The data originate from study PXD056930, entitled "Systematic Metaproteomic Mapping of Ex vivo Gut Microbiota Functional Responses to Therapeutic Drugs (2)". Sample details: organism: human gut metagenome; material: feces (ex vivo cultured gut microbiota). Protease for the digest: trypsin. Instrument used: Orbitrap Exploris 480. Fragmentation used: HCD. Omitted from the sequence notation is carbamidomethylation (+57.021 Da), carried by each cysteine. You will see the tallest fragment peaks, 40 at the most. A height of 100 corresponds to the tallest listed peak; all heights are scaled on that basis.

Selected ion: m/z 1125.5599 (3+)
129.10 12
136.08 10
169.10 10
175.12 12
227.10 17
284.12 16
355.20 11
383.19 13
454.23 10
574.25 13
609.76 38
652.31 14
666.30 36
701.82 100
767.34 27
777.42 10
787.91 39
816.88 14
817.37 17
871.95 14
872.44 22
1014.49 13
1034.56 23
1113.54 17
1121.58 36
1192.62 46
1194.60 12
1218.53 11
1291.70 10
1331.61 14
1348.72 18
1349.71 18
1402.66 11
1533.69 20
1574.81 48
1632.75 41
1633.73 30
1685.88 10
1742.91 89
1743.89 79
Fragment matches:
175.12,y1 +R
777.42,y6
1034.56,y9 +GTV
1121.58,y10 +S
1192.62,y11 +A
1291.70,y12 +V
1348.72,y13 +G
1574.81,y15 +PE
787.91,y15²⁺
1742.91,y17 +PA
871.95,y17²⁺
574.25,b10²⁺
1218.53,b11 +A
609.76,b11²⁺
1331.61,b12 +I
666.30,b12²⁺
1402.66,b13 +A
701.82,b13²⁺
1533.69,b14 +M
767.34,b14²⁺
1632.75,b15 +V
816.88,b15²⁺
169.10,int PA
227.10,int PE
284.12,int PEG
383.19,int PEGV
454.23,int PEGVA
1349.71,y13+i
Best match: GEAFDPHQHQAIAMVPAPEGVASGTVVEVFQR (confidence 90%)
Molecular formula: C149H228N42O46S | Monoisotopic mass: 3373.6514 Da | Precursor error: +1.9 ppm | Explained intensity: 75% | Backbone bonds with an ion: 14 of 31 | Stretches of unproven order: G1-Q10, P16-A17, P18-E19, G24-V26, V27-Q31